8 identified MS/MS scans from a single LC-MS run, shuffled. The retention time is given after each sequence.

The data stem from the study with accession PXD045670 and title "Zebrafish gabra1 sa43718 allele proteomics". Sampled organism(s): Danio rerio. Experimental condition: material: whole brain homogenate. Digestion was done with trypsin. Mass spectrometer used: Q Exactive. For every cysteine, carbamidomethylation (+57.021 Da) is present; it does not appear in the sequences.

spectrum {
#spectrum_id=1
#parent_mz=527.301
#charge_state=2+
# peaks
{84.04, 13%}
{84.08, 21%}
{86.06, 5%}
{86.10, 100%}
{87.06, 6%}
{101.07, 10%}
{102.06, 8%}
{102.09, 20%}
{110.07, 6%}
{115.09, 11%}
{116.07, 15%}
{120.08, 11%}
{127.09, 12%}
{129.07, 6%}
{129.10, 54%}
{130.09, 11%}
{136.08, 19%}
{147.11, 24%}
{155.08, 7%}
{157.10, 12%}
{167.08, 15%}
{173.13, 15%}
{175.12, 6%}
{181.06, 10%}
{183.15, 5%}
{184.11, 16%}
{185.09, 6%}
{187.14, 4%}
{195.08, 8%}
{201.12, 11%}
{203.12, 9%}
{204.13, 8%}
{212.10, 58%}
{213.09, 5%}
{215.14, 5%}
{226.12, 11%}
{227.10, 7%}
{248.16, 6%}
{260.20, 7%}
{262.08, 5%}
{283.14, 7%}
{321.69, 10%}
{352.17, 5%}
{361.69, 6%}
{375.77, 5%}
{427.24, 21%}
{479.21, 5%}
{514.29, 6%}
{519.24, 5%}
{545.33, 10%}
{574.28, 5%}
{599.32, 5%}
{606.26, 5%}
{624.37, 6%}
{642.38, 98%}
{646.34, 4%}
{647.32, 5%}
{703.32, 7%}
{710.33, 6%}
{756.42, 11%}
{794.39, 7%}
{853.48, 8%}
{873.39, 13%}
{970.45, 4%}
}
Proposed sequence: LSPNPPSLTK
ID confidence: 99%
Interpreted peaks:
86.10,immonium L/I
642.38,y6
129.10,y1-H2O
147.11,y1
427.24,y8++
84.08,immonium K-NH3
173.13,a2
130.09,y1-NH3
201.12,b2
756.42,y7
321.69,y6++
545.33,y5
853.48,y8
624.37,y6-H2O
87.06,immonium N
248.16,y2
Retention time: 114.3 min

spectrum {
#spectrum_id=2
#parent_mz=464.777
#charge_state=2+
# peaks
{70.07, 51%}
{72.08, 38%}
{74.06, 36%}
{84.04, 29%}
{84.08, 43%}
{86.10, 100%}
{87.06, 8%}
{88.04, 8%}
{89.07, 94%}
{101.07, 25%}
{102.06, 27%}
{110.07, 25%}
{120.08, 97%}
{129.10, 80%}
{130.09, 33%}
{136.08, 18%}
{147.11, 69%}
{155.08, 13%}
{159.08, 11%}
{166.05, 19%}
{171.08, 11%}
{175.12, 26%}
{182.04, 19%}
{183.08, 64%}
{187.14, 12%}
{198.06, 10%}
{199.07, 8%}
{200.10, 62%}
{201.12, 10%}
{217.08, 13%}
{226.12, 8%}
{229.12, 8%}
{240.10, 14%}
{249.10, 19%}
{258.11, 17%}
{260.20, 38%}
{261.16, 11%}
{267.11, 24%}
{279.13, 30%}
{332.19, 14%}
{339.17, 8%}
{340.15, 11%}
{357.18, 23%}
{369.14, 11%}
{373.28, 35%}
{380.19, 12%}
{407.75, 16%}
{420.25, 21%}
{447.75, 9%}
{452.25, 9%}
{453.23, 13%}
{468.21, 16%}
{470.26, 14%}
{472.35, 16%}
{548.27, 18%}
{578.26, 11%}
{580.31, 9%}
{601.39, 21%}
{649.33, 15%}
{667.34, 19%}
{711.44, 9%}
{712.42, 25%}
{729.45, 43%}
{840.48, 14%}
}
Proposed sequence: AQQEVLLK
ID confidence: 99%
Interpreted peaks:
86.10,immonium L/I
129.10,y1-H2O
147.11,y1
183.08,b2-NH3
200.10,b2
84.08,immonium K-NH3
729.45,y6
72.08,immonium V
260.20,y2
373.28,y3
130.09,y1-NH3
84.04,immonium E-H2O
102.06,immonium E
101.07,immonium Q
712.42,y6-NH3
357.18,int(QEV)
601.39,y5
420.25,y7-H2O++
472.35,y4
470.26,int(QEVL)
840.48,y7-NH3
711.44,y6-H2O
339.17,int(QEV-H2O)
Retention time: 99.5 min

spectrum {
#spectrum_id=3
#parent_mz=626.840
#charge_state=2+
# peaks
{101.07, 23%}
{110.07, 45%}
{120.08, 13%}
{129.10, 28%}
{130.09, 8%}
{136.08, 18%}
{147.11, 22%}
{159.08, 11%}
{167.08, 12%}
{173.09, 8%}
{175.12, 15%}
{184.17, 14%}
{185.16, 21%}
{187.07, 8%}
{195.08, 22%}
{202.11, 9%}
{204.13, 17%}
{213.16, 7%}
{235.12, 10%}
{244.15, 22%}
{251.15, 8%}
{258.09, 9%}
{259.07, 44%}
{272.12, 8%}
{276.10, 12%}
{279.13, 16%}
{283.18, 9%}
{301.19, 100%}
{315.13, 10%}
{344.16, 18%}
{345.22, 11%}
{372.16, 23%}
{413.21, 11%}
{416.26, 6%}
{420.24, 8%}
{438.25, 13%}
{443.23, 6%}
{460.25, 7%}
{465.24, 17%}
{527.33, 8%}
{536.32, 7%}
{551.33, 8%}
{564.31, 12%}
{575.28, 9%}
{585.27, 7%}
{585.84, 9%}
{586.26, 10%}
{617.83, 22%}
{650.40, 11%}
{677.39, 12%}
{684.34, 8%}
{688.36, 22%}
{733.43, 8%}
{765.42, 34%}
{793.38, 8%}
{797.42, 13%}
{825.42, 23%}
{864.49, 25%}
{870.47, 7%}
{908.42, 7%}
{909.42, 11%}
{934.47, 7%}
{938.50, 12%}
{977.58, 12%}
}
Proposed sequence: QM[Oxidation]IVDVLHPGK
ID confidence: 99%
Interpreted peaks:
301.19,y3
110.07,immonium H
259.07,b2-NH3
765.42,y7
129.10,y1-H2O
864.49,y8
101.07,a1
372.16,b3-NH3
617.83,precursor-H2O++
147.11,y1
185.16,int(IV-CO)
465.24,int(DVLH)
204.13,y2
797.42,b7-H2O
438.25,y4
977.58,y9
276.10,b2
650.40,y6
586.26,b5-NH3
235.12,int(HP)
283.18,y3-H2O
258.09,b2-H2O
420.24,y4-H2O
684.34,b6-H2O
130.09,y1-NH3
551.33,y5
251.15,int(LH)
213.16,int(IV)
585.27,b5-H2O
934.47,b8-H2O
Probable second peptide in the scan: DAQLHLDDAVR, charge 2, m/z 626.82; its peaks: y1 175.12, b2 187.07, b3 315.13, y3 345.22, y4 460.25, y5 575.28, y6 688.36, y7 825.42, y8 938.50
Retention time: 124.1 min

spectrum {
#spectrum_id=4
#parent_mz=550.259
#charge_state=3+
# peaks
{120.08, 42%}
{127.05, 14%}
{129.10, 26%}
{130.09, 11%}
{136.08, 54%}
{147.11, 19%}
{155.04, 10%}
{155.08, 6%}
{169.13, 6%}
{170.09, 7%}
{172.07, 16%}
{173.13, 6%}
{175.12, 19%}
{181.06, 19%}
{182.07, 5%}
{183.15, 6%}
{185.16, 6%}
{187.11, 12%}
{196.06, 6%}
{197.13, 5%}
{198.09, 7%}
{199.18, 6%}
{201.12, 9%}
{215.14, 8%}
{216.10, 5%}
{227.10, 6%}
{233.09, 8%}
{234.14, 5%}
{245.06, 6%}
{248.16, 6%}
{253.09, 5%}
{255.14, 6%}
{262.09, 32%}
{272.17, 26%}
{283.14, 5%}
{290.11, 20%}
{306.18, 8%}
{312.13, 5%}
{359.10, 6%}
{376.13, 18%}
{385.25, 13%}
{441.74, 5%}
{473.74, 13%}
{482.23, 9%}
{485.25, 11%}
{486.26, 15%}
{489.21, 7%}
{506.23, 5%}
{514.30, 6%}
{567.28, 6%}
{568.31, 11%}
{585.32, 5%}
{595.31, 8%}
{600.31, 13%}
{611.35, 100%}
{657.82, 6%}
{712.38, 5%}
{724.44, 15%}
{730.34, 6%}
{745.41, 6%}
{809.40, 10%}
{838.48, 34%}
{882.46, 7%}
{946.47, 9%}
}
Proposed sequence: GNYDGPVHDVISM[Oxidation]TK
ID confidence: 99%
Interpreted peaks:
136.08,immonium Y
129.10,y1-H2O
147.11,y1
172.07,b2
473.74,y8++
600.31,y11++
130.09,y1-NH3
568.31,y11-CH4SO++
809.40,y7
155.04,b2-NH3
946.47,y8
482.23,y4
595.31,y5
882.46,y8-CH4SO
248.16,y2
745.41,y7-CH4SO
730.34,y13-H2O++
657.82,y12++
441.74,y8-CH4SO++
Probable second peptide in the scan: NM[Oxidation]NLPEIPR, charge 2, m/z 550.28; its peaks: y1 175.12, b2 262.09, y2 272.17, b3 376.13, y3 385.25, b4 489.21, y4 514.30, y5 611.35, y6 724.44, y7 838.48
Retention time: 127.8 min

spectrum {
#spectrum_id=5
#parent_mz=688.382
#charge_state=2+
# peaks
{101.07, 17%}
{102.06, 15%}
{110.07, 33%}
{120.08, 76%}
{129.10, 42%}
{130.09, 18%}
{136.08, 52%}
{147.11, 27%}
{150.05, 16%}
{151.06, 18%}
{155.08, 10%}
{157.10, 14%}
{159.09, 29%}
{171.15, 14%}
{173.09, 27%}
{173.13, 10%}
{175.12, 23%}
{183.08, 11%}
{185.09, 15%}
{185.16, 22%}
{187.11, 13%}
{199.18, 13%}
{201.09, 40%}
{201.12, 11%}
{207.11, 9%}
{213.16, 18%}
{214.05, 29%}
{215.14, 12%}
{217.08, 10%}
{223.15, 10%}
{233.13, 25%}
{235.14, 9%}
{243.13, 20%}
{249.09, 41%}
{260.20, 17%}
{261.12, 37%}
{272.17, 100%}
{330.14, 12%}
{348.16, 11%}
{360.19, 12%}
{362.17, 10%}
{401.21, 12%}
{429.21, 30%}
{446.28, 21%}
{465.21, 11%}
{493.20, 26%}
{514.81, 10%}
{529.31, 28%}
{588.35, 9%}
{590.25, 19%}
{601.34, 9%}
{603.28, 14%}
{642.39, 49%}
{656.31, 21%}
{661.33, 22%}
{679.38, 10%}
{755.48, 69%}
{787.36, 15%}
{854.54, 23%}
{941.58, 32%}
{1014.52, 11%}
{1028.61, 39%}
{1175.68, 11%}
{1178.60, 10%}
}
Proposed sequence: EAFSSVIIKEPR
ID confidence: 99%
Interpreted peaks:
272.17,y2
120.08,immonium F
755.48,y6
642.39,y5
201.09,b2
1028.61,y9
941.58,y8
529.31,y4
173.09,a2
854.54,y7
175.12,y1
185.16,int(VI-CO)
213.16,int(VI)
102.06,a1
603.28,b6-H2O
187.11,int(SV)
401.21,y3
330.14,b3-H2O
183.08,b2-H2O
1175.68,y10
348.16,b3
514.81,y9++
679.38,precursor-H2O++
588.35,y10++
Retention time: 134.0 min

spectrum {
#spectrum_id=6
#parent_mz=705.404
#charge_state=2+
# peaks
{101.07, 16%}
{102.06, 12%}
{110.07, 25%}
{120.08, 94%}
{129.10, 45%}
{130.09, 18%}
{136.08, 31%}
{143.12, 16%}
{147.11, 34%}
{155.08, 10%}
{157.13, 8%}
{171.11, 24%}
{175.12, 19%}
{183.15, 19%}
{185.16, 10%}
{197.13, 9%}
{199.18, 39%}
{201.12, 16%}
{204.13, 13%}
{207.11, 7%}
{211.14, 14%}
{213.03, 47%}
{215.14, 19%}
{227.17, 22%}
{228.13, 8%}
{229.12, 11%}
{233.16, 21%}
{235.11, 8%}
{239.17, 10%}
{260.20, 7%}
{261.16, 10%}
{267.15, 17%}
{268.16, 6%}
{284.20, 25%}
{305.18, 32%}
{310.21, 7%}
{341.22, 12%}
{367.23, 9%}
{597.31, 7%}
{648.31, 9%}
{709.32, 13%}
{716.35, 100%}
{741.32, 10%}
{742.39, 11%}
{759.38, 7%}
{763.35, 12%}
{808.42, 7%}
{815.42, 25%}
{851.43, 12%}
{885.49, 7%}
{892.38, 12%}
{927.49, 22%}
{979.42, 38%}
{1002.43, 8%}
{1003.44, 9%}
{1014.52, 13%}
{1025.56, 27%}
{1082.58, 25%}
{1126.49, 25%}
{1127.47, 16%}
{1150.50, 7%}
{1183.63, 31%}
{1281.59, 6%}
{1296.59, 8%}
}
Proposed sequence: ILTGPIVPEEVSR
ID confidence: 99%
Interpreted peaks:
716.35,y6
199.18,a2
1183.63,y11
1025.56,y9
815.42,y7
1082.58,y10
227.17,b2
175.12,y1
102.06,immonium E
367.23,b4-H2O
310.21,b3-H2O
268.16,int(GPI)
Probable second peptide in the scan: IGIFSEDEDVTGK, charge 2, m/z 705.34; its peaks: y1 147.11, b2 171.11, y2 204.13, b3 284.20, y3 305.18, y7 763.35, y9 979.42, y10 1126.49, y12 1296.59
Retention time: 151.9 min

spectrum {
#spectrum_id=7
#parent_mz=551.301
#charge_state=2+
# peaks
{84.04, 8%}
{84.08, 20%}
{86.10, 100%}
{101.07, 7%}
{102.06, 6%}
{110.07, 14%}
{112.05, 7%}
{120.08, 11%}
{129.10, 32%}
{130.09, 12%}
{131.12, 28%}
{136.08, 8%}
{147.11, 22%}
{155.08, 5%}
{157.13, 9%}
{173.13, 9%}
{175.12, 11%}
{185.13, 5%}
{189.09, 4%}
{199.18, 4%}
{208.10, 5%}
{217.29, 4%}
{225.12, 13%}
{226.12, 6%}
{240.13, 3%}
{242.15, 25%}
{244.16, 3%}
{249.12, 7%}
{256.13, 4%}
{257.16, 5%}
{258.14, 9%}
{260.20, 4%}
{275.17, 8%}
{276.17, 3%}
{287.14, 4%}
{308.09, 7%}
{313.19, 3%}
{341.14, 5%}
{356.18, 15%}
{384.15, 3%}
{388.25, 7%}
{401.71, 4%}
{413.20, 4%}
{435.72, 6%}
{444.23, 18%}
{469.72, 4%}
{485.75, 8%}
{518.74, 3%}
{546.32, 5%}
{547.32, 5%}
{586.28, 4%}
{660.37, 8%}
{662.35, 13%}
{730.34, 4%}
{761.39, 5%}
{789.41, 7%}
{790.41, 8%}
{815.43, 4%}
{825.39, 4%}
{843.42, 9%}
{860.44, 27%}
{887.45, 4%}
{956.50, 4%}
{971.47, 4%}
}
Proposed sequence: LQAENSALQK
ID confidence: 99%
Interpreted peaks:
86.10,immonium L/I
129.10,y1-H2O
860.44,y8
242.15,b2
147.11,y1
84.08,immonium K-NH3
225.12,b2-NH3
130.09,y1-NH3
258.14,y2-NH3
843.42,y8-NH3
157.13,int(AL-CO)
660.37,y6
485.75,y9-H2O++
84.04,immonium E-H2O
275.17,y2
789.41,y7
388.25,y3
101.07,immonium Q
102.06,immonium E
546.32,y5
185.13,int(AL)
257.16,y2-H2O
971.47,y9-NH3
313.19,b3
Retention time: 86.5 min

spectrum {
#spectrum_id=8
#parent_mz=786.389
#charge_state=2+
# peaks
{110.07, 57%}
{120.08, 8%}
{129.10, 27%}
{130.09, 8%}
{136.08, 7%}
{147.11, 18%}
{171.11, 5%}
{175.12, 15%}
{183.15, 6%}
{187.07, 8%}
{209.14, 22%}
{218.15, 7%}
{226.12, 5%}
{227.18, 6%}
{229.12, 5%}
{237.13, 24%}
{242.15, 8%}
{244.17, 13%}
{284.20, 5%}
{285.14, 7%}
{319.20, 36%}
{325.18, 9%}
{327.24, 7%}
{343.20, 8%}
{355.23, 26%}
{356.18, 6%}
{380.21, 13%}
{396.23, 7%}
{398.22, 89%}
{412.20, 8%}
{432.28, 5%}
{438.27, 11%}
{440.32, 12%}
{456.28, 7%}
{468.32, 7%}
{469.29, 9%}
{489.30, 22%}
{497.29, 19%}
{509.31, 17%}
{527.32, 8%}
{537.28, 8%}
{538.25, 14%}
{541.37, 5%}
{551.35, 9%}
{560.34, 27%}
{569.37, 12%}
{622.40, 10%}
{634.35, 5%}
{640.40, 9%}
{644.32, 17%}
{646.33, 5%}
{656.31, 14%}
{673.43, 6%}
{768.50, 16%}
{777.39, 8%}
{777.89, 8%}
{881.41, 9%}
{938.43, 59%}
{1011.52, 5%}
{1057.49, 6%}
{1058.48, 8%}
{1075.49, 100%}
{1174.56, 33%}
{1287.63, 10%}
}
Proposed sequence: LFHVHGTNEFNTR
ID confidence: 99%
Interpreted peaks:
1075.49,y9
398.22,b3
938.43,y8
110.07,immonium H
1174.56,y10
237.13,int(HV)
209.14,int(HV-CO)
497.29,b4
175.12,y1
656.31,y11++
538.25,y9++
380.21,b3-H2O
881.41,y7
469.29,a4
120.08,immonium F
777.89,precursor-H2O++ isotope
537.28,y4
777.39,precursor-H2O++
285.14,int(FH)
634.35,b5
Retention time: 118.5 min